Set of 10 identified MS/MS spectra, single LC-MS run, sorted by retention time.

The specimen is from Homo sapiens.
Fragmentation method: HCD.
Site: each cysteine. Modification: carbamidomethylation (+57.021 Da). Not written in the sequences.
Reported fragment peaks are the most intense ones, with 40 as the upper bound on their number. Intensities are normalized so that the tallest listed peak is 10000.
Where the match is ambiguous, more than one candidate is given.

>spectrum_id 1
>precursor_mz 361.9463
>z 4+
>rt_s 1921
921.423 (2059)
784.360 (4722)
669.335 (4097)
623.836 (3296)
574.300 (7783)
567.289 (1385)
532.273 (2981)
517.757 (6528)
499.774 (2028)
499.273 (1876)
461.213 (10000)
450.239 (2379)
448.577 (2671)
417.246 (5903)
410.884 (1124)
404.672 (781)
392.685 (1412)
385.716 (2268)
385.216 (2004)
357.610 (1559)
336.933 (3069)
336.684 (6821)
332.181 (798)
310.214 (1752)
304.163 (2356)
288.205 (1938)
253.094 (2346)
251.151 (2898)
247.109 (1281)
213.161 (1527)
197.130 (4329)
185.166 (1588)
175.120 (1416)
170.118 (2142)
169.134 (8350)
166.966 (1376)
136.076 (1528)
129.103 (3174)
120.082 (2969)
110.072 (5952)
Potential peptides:
- TPVLLHDHDERL [99%]
Intensity explained: 74%
Explained peaks:
ion	m/z
y2	288.205
y3	417.246
y4	532.273
y5	669.335
y6	784.360
y6(2+)	392.685
y7	921.423
y7(2+)	461.213
y8(2+)	517.757
y9(2+)	574.300
y10(2+)	623.836
y11(3+)	448.577
y11(4+)	336.684
int PV-CO	169.134
int VL-CO	185.166
int PV	197.130
int VL	213.161
int LH	251.151
int HD	253.094
int PVL	310.214
H immonium	110.072
y11(4+)+i	336.933

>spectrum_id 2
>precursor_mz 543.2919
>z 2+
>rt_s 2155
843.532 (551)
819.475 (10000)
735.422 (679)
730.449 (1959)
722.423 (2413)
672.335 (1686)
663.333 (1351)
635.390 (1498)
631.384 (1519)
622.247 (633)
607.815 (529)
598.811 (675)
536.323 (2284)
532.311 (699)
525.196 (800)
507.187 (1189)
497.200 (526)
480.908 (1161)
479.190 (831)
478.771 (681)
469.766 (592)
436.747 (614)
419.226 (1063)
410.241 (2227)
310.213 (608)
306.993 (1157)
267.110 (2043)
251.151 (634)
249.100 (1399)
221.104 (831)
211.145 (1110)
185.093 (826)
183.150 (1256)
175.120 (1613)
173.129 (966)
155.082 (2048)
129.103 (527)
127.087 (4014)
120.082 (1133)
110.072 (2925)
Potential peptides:
- EHPSVTLFR [99%]
Intensity explained: 50%
Explained peaks:
ion	m/z
y1	175.120
y4	536.323
y5	635.390
y6	722.423
y7	819.475
y7(2+)	410.241
y8(2+)	478.771
b2	267.110
y8-H2O(2+)	469.766
b2-H2O	249.100
int PS	185.093
H immonium	110.072
F immonium	120.082

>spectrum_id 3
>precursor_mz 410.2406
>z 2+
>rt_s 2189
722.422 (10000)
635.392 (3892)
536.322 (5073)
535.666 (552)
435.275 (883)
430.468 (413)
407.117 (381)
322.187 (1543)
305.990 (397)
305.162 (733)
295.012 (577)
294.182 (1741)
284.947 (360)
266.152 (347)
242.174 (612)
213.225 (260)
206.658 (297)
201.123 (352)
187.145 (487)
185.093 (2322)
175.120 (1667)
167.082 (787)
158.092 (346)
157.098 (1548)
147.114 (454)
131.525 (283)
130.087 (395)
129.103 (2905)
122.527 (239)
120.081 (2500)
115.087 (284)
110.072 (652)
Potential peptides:
- PSVTLFR [99%]
Intensity explained: 74%
Explained peaks:
ion	m/z
y1	175.120
y2	322.187
y3	435.275
y4	536.322
y5	635.392
y6	722.422
b2	185.093
y1-NH3	158.092
y2-NH3	305.162
b2-H2O	167.082
b3-H2O	266.152
a2	157.098
int VT	201.123
F immonium	120.081

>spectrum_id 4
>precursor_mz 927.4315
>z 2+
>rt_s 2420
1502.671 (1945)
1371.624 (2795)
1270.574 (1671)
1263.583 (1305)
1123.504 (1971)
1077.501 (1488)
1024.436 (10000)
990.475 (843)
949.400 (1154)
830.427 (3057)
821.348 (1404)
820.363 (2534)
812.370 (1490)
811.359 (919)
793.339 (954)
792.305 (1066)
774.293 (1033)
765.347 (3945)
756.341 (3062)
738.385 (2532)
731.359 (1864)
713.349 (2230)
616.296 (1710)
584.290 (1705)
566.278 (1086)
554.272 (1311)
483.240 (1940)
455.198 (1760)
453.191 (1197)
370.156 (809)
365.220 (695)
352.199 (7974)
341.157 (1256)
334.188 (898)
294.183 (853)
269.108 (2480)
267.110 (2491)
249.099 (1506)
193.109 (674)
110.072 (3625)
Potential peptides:
- TIHMTFVPDEEVGGHQG [99%]
Intensity explained: 65%
Explained peaks:
ion	m/z
y3	341.157
y5	455.198
y6	554.272
y10	1024.436
y11	1123.504
y12	1270.574
y13	1371.624
y14	1502.671
y15(2+)	820.363
b3	352.199
b4	483.240
b5	584.290
b6	731.359
b7	830.427
y15-H2O(2+)	811.359
b3-H2O	334.188
b5-H2O	566.278
b6-H2O	713.349
int HM	269.108
int HMT	370.156
H immonium	110.072

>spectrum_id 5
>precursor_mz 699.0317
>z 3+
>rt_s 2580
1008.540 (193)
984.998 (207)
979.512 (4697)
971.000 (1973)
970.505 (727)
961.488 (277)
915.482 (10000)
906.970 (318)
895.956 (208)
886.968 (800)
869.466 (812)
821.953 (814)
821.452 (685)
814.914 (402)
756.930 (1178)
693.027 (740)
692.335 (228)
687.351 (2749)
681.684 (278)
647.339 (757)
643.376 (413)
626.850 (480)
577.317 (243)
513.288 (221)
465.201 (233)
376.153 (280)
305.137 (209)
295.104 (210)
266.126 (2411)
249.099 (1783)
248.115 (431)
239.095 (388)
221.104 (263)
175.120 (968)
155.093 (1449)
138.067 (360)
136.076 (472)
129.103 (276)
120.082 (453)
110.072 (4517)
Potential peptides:
- HQGMELFVQRPEFHALR [99%]
Intensity explained: 80%
Explained peaks:
ion	m/z
y1	175.120
y5	643.376
y7	869.466
y8(2+)	513.288
y9(2+)	577.317
y10(2+)	626.850
y12(2+)	756.930
y13(2+)	821.452
y14(2+)	886.968
y15(2+)	915.482
y16(2+)	979.512
b2	266.126
y8-NH3	1008.540
y15-NH3(2+)	906.970
y16-H2O(2+)	970.505
y16-NH3(2+)	971.000
b2-H2O	248.115
b2-NH3	249.099
b3-H2O	305.137
precursor-H2O(3+)	693.027
H immonium	110.072
F immonium	120.082
y13(2+)+i	821.953

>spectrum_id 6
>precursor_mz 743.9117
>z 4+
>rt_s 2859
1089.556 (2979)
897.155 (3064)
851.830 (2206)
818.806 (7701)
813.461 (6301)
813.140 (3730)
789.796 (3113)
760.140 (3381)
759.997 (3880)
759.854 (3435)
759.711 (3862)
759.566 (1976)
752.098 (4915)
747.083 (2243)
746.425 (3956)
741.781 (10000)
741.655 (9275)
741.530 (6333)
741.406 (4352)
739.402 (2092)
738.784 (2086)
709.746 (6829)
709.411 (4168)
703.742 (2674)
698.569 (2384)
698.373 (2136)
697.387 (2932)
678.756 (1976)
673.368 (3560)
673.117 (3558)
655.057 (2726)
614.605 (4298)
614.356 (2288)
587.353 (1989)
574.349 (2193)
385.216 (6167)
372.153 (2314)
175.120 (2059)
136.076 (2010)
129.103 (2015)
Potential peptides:
- MKCVSIQYLEAVRRLKVEGHRFPR [90%]
Intensity explained: 30%
Explained peaks:
ion	m/z
y1	175.120
y6(2+)	385.216
y14(3+)	574.349
y16(3+)	655.057
y17(3+)	709.411
y18(3+)	752.098
y19(3+)	789.796
y20(3+)	818.806
y21(3+)	851.830
Y immonium	136.076
y17(3+)+i	709.746

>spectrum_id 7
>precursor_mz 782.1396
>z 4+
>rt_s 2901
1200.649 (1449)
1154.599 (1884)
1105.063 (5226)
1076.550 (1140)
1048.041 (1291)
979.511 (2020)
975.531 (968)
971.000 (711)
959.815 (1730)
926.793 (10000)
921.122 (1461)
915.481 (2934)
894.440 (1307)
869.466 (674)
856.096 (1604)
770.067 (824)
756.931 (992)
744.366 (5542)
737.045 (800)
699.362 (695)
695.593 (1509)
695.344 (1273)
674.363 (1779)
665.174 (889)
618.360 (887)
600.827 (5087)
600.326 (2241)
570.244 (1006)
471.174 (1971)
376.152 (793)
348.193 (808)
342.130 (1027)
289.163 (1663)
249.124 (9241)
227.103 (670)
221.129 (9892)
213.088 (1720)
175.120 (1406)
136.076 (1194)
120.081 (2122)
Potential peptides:
- TFVPDEEVGGHQGMELFVQRPEFHALR [99%]
Intensity explained: 73%
Explained peaks:
ion	m/z
y1	175.120
y7	869.466
y12(2+)	756.931
y15(2+)	915.481
y16(2+)	979.511
y17(2+)	1048.041
y18(2+)	1076.550
y19(2+)	1105.063
y19(3+)	737.045
y20(2+)	1154.599
y20(3+)	770.067
y22(3+)	856.096
y23(3+)	894.440
y24(3+)	926.793
y24(4+)	695.344
y25(3+)	959.815
b2	249.124
b3	348.193
y16-NH3(2+)	971.000
a2	221.129
int PD	213.088
int PE	227.103
int PDE	342.130
int PDEE	471.174
int PDEEV	570.244
F immonium	120.081
y24(4+)+i	695.593

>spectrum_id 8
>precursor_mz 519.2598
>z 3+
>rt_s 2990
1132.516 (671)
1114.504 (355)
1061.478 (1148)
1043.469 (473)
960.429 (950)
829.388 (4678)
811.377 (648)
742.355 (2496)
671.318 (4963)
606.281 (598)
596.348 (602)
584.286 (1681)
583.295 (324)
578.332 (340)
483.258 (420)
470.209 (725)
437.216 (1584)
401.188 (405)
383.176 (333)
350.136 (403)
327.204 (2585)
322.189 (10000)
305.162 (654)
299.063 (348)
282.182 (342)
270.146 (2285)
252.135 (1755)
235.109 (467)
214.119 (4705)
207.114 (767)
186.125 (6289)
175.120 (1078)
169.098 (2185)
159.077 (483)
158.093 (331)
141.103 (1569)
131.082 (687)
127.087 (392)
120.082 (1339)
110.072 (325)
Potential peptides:
- NVIPATMSASFDFR [99%]
Intensity explained: 95%
Explained peaks:
ion	m/z
y1	175.120
y2	322.189
y3	437.216
y4	584.286
y5	671.318
y6	742.355
y7	829.388
y8	960.429
y9	1061.478
y10	1132.516
b2	214.119
b3	327.204
b6	596.348
y1-NH3	158.093
y2-NH3	305.162
y7-H2O	811.377
y9-H2O	1043.469
y10-H2O	1114.504
y11-H2O(2+)	606.281
b6-H2O	578.332
a2	186.125
int SA-CO	131.082
int PA-CO	141.103
int SA	159.077
int PA	169.098
int SF-CO	207.114
int SF	235.109
int PAT-H2O	252.135
int PAT	270.146
int IPA	282.182
int SFD	350.136
int PATM	401.188
F immonium	120.082

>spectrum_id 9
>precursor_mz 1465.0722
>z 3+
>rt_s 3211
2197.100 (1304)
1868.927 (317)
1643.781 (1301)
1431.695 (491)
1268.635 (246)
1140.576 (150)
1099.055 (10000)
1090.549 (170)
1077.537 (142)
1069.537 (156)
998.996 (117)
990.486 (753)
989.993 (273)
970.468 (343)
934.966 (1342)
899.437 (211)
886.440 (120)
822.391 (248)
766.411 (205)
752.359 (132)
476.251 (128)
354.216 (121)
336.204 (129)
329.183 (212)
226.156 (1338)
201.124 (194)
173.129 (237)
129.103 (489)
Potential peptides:
- (+42.01)-EEEHPSVTLFRQYLRIRTVQPKPDYGAAVAFFEETAR [90%]
Intensity explained: 95%
Explained peaks:
ion	m/z
y4	476.251
y6	752.359
y7	899.437
y8	970.468
y9	1069.537
y10	1140.576
y12	1268.635
y13	1431.695
y15	1643.781
y15(2+)	822.391
y17	1868.927
y17(2+)	934.966
y18(2+)	998.996
y20	2197.100
y20(2+)	1099.055
b14(2+)	886.440
y18-H2O(2+)	989.993
y18-NH3(2+)	990.486
int VT-CO	173.129
int VT	201.124
int PK	226.156
int TVQ	329.183
int QPK	354.216

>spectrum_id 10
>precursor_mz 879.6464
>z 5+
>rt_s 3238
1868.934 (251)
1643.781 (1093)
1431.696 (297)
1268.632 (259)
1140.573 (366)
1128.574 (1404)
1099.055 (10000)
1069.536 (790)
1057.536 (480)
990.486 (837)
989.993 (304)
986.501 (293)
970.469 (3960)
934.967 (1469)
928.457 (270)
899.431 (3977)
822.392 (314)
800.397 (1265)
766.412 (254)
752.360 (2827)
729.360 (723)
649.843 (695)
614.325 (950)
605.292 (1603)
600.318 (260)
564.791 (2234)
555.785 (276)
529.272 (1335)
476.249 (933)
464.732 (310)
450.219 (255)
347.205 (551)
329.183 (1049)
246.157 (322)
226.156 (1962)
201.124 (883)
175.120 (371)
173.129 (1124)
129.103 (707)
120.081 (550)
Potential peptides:
- (+43.01)-EEEHPSVTLFRQYLRIRTVQPKPDYGAAVAFFEETAR [90%]
Intensity explained: 76%
Explained peaks:
ion	m/z
y1	175.120
y2	246.157
y3	347.205
y4	476.249
y5	605.292
y6	752.360
y7	899.431
y7(2+)	450.219
y8	970.469
y9	1069.536
y10	1140.573
y12	1268.632
y13	1431.696
y15	1643.781
y15(2+)	822.392
y17	1868.934
y17(2+)	934.967
y20(2+)	1099.055
y18-H2O(2+)	989.993
y18-NH3(2+)	990.486
int VT-CO	173.129
int VT	201.124
int PK	226.156
int TVQ	329.183
F immonium	120.081